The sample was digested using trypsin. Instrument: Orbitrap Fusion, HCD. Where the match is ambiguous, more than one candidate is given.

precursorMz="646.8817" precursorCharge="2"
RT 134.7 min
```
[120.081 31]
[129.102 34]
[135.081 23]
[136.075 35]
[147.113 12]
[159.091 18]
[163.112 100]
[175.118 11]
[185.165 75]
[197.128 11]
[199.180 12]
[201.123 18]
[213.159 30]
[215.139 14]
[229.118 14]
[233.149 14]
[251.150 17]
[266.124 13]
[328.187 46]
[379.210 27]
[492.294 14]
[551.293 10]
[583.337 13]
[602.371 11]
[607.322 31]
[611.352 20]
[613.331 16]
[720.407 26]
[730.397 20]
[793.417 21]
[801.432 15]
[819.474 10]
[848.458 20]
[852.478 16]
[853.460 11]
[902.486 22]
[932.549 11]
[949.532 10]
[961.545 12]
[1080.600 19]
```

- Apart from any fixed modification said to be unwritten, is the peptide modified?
  No modifications to list.

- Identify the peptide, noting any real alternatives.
  - VLDILQHIQTL [99%]

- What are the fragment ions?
  185.17 a2; 328.19 b3; 213.16 b2; 379.21 int(LQH); 611.35 y5; 1080.60 y9; 852.48 y7; 233.15 y2; 492.29 int(ILQH); 215.14 y2-H2O; 932.55 b8; 819.47 b7

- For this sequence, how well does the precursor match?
  The calculated m/z is 646.8823, so the error is -0.9 ppm.

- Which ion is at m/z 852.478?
  That's y7 at m/z 852.478, in other words the last 7 residues (LQHIQTL), charge 1+.